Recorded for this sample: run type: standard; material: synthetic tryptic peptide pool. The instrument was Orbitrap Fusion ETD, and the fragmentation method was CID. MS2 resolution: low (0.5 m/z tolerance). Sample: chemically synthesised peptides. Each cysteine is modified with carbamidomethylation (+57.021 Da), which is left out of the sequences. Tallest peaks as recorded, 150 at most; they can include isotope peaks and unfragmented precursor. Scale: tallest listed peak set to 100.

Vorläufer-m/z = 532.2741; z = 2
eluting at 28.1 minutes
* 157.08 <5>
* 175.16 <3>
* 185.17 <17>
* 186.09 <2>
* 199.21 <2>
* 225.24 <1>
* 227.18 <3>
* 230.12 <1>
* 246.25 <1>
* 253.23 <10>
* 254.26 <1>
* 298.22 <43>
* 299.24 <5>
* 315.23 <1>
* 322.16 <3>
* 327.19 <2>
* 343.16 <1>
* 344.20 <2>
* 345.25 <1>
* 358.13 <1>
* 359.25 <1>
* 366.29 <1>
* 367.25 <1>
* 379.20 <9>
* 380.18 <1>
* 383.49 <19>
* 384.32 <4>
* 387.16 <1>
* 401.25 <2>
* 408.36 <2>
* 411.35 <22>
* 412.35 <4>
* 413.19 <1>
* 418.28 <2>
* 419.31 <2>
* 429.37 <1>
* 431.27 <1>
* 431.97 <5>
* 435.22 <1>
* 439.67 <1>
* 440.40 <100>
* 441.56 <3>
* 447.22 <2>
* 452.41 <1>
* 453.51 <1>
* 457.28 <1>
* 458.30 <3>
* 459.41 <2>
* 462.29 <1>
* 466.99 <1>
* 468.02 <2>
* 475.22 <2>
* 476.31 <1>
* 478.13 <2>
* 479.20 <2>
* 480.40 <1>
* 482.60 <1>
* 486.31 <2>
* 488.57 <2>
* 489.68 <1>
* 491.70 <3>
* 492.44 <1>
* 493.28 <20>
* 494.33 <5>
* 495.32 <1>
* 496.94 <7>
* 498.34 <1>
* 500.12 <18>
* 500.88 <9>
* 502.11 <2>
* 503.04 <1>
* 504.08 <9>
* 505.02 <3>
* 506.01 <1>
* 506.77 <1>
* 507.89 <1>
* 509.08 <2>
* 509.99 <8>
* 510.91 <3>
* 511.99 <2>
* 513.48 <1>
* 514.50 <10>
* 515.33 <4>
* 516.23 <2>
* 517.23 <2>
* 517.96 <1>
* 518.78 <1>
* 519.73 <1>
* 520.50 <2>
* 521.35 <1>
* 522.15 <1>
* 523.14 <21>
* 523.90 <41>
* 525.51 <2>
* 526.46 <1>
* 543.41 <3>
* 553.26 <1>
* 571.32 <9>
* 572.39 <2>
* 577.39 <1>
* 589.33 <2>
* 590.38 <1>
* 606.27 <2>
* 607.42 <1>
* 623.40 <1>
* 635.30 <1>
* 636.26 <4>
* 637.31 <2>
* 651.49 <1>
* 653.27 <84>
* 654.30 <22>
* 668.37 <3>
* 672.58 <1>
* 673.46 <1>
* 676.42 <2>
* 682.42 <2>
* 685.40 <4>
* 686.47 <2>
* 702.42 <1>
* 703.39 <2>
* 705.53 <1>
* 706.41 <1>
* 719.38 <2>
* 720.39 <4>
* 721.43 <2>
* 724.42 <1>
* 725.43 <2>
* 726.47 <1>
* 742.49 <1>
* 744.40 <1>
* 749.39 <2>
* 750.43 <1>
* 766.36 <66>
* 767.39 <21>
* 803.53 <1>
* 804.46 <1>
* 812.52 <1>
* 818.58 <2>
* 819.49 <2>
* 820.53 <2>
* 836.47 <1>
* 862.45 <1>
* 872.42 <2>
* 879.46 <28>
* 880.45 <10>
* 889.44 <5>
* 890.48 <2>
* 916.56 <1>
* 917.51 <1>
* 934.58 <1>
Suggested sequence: ALLLCNGM(ox)R, 99%
Modified residues: oxidation on M8; Chemical formula: C43H78N14O13S2; Theoretical neutral mass: 1062.5314 Da; Intensity explained: 63%; Cleavages seen: 8 of 8; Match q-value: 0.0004
Peak annotations:
| m/z | ion |
|---|---|
| 440.40 | y7 2+ |
| 653.27 | y5 |
| 766.36 | y6 |
| 298.22 | b3 |
| 879.46 | y7 |
| 654.30 | y5 isotope |
| 411.35 | b4 |
| 523.14 | p-H2O 2+ |
| 767.39 | y6 isotope |
| 493.28 | y4 |
| 185.17 | b2 |
| 880.45 | y7 isotope |
| 571.32 | b5 |
| 379.20 | y3 |
| 496.94 | y8 2+ |
| 494.33 | y4 isotope |
| 889.44 | b8 |
| 685.40 | b6 |
| 412.35 | b4 isotope |
| 636.26 | y5-NH3 |
| 175.16 | y1 |
| 322.16 | y2 |
| 668.37 | b6-NH3 |
| 543.41 | a5 |
| 572.39 | b5 isotope |
| 725.43 | b7-NH3 |
| 890.48 | b8 isotope |
| 637.31 | y5-NH3 isotope |
| 686.47 | b6 isotope |
| 380.18 | y3 isotope |
| 726.47 | b7-NH3 isotope |